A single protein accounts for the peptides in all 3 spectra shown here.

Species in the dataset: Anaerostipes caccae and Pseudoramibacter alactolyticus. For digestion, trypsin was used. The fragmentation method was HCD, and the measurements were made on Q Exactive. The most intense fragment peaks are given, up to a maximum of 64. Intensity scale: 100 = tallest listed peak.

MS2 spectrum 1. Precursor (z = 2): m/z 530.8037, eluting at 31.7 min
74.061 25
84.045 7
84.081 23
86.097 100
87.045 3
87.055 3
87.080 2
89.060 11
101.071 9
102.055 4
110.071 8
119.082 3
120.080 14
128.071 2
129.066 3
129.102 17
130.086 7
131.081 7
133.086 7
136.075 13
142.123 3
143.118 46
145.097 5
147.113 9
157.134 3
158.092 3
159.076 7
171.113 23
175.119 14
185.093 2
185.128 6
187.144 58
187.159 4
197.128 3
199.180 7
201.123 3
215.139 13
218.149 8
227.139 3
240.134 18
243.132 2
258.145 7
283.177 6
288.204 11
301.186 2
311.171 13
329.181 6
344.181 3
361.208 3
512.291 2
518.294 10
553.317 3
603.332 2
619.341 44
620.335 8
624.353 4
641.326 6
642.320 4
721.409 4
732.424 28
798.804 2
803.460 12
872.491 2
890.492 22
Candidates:
1. GLSAITTELR	high
Ion assignments:
74.06,imm T
84.05,imm E-H2O
86.10,imm L/I
102.06,imm E
131.08,int SA-CO
143.12,a2
157.13,int AI-CO
158.09,y1-NH3
159.08,int SA
171.11,b2
175.12,y1
185.13,int AI
187.14,int IT-CO
197.13,int IT-H2O
201.12,int LS
215.14,int IT
240.13,b3-H2O
243.13,int EL
258.15,b3
288.20,y2
301.19,a4
311.17,b4-H2O
329.18,b4
344.18,int TEL
518.29,y4
619.34,y5
732.42,y6
803.46,y7
890.49,y8

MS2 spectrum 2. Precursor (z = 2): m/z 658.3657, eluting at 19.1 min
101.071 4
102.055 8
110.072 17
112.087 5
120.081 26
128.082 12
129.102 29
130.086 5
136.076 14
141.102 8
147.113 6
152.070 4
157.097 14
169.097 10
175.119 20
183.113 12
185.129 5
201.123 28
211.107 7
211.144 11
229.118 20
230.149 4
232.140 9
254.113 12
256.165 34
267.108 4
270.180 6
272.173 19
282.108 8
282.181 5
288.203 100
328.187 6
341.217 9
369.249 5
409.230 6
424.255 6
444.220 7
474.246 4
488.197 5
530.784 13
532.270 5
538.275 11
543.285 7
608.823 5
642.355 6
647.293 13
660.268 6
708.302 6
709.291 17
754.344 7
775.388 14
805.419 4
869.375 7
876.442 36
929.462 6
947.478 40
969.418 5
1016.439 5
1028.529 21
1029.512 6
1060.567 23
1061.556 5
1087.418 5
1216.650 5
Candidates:
1. VGVLATKDEDIR	high
Ion assignments:
102.06,imm E
112.09,imm R-NH3
129.10,a2
157.10,b2
175.12,y1
185.13,int LA
201.12,int DI-CO
229.12,int DI
230.15,int TK
256.17,b3
270.18,int GVL
288.20,y2
341.22,int GVLA
369.25,b4
474.25,y8^2
488.20,int KDED
530.78,y9^2
532.27,y4
608.82,y11^2
647.29,y5
775.39,y6
876.44,y7
929.46,y8-H2O
947.48,y8
1028.53,b10
1060.57,y9
1216.65,y11

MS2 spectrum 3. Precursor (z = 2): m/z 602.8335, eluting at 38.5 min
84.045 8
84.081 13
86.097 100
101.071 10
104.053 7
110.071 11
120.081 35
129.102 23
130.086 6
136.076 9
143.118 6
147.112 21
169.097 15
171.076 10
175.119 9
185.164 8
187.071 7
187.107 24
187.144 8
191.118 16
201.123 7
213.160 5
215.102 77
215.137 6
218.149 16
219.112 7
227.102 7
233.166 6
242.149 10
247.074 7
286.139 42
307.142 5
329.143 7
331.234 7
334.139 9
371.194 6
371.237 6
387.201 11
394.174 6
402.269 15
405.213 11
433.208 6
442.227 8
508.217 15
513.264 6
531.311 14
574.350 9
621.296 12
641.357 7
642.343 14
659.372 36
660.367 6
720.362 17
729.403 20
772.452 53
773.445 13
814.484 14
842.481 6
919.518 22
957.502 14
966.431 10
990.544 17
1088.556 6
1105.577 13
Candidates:
1. VDAFIQEALAK	high
Ion assignments:
84.05,imm E-H2O
84.08,imm K-NH3
86.10,imm L/I
101.07,imm Q
120.08,imm F
129.10,y1-H2O
130.09,y1-NH3
147.11,y1
187.07,int DA
187.11,a2
191.12,int AF-CO
201.12,y2-NH3
215.10,b2
218.15,y2
219.11,int AF
242.15,int IQ
286.14,b3
329.14,int QEA
331.23,y3
334.14,int DAF
371.19,int IQE
402.27,y4
405.21,a4
433.21,b4
442.23,int IQEA
531.31,y5
641.36,y6-H2O
642.34,y6-NH3
659.37,y6
772.45,y7
919.52,y8
1088.56,y10-NH3
1105.58,y10

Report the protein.
Hydroxylamine reductase (hcp, E6MEI8, Pseudoramibacter alactolyticus).

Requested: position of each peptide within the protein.
GLSAITTELR (46-55), VGVLATKDEDIR (133-144), VDAFIQEALAK (174-184).

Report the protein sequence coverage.
That is 33 of 550 residues, so 6%.